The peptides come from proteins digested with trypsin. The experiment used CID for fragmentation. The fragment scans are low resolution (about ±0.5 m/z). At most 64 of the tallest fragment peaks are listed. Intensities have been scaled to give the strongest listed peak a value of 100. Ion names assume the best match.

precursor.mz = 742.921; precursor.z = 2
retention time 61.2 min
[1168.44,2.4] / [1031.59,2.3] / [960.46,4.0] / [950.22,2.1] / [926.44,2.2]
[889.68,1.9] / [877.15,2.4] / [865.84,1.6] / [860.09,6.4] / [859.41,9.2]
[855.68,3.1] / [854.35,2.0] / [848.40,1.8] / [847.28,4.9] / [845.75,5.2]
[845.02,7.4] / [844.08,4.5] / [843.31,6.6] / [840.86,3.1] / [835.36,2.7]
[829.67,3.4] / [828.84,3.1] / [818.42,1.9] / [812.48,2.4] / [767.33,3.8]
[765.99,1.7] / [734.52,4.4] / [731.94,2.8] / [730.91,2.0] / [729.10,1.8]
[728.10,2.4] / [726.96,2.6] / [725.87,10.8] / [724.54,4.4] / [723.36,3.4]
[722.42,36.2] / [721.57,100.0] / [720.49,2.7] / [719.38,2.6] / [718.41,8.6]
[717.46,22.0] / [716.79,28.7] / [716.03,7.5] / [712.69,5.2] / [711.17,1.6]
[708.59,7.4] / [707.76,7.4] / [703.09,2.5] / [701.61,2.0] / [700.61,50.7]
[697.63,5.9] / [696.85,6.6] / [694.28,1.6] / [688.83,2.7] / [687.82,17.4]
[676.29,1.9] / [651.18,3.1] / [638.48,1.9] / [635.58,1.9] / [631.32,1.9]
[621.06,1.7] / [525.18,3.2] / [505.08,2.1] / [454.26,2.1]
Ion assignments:
- y8, 847.28
- y9, 960.46
- b7, 767.33
- b5, 525.18
- b11, 1168.44
- y10, 1031.59
- b4, 454.26
- y8 isotope, 848.40
Peptide: (cam)-ILGLAIESQDAGIK
Confidence in the match: 40%